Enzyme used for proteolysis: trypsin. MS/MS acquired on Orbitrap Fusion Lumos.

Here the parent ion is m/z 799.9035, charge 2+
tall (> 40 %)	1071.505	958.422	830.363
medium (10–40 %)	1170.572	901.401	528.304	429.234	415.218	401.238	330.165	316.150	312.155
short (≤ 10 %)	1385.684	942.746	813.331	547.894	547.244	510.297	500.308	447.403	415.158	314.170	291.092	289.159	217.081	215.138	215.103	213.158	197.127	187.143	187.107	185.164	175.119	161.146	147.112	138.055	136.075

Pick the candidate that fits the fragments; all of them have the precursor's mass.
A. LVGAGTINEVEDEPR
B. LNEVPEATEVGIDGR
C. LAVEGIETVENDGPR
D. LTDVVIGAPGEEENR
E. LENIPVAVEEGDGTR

D. Matched ions (b and y): 2 for A, 1 for B, 1 for C, 12 for D and 1 for E.

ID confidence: 99%
Interpreted peaks: y9 958.422; y10 1071.505; y7 830.363; y11 1170.572; b3 330.165; b4 429.234; a4 401.238; y8 901.401; int(TDV) 316.150; b5 528.304; b3-H2O 312.155; int(TDVV) 415.218; int(DV-CO) 187.107; a5 500.308; b2 215.138; int(DVV) 314.170; y7-NH3 813.331; y1 175.119; y2 289.159; y4 547.244; int(VI) 213.158; int(VI-CO) 185.164; int(TD) 217.081; b2-H2O 197.127; a2 187.143; int(DV) 215.103